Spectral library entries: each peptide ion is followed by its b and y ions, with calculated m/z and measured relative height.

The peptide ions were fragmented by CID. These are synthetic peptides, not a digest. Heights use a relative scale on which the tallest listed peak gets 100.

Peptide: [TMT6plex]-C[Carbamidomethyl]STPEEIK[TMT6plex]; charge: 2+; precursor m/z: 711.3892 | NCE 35
374.226 <4> y4 2+
376.276 <86> y1
390.201 <33> b1
422.753 <2> y5 2+
473.276 <14> y6 2+
477.233 <23> b2
489.360 <37> y2
516.792 <4> y7 2+
578.281 <47> b3
618.402 <41> y3
675.333 <16> b4
747.445 <8> y4
804.376 <34> b5
844.498 <100> y5
933.419 <59> b6
945.545 <30> y6
1032.578 <55> y7
1046.503 <32> b7

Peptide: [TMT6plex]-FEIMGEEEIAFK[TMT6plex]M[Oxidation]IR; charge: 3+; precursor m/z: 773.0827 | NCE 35
506.281 <100> b2
562.347 <100> y7 2+
619.365 <100> b3
750.406 <100> b4
755.910 <100> y10 2+
906.483 <100> y13 2+
936.470 <100> b6
1194.555 <100> b8

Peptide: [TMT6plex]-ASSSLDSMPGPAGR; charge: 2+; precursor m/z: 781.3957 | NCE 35
301.207 <7> b1
343.176 <1> y7 2+
388.239 <6> b2
400.230 <3> y4
457.252 <3> y5
475.271 <6> b3
500.748 <1> y10 2+
544.264 <3> y11 2+
554.305 <26> y6
562.303 <11> b4
631.296 <1> y13 2+
675.387 <9> b5
685.345 <8> y7
772.377 <100> y8
790.414 <63> b6
877.446 <25> b7
887.404 <9> y9
1000.488 <6> y10
1008.487 <24> b8
1087.520 <7> y11
1105.540 <1> b9
1162.561 <3> b10
1174.552 <7> y12
1261.584 <12> y13
1330.651 <1> b12
1387.672 <3> b13

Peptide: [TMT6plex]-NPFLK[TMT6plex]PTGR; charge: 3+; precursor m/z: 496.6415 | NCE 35
175.119 <5> y1
344.213 <33> b1
394.253 <4> y5 2+
430.241 <19> y4
441.266 <1> b2
450.795 <4> y6 2+
524.329 <4> y7 2+
529.842 <98> b5 2+
572.856 <100> y8 2+
588.334 <6> b3
628.892 <9> b7 2+
657.403 <26> b8 2+
701.418 <4> b4
787.499 <2> y5
900.583 <3> y6
1144.704 <2> y8

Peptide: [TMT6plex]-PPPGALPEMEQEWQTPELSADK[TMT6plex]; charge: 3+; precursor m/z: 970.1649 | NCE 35
376.276 <24> y1
381.732 <2> y5 2+
446.253 <1> y6 2+
491.303 <9> y2
521.328 <2> b3
545.303 <9> y8 2+
562.340 <12> y3
578.350 <3> b4
609.332 <3> y9 2+
649.372 <37> y4
702.372 <11> y10 2+
762.456 <72> y5
766.893 <4> y11 2+
830.923 <5> y12 2+
859.524 <6> b7
891.498 <7> y6
895.444 <11> y13 2+
988.551 <100> y7
1025.485 <4> y15 2+
1089.599 <41> y8
1119.607 <11> b9
1130.554 <8> y17 2+
1166.072 <8> y18 2+
1194.583 <5> y19 2+
1217.657 <11> y9
1243.109 <2> y20 2+
1248.650 <11> b10
1291.636 <2> y21 2+
1376.708 <14> b11
1403.737 <3> y10
1505.751 <19> b12
1691.830 <11> b13
1819.889 <4> b14
1920.921 <4> y14

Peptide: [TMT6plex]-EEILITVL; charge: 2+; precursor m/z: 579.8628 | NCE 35
231.170 <11> y2
332.218 <33> y3
558.386 <100> y5
714.424 <11> b4
827.508 <78> b5
928.555 <33> b6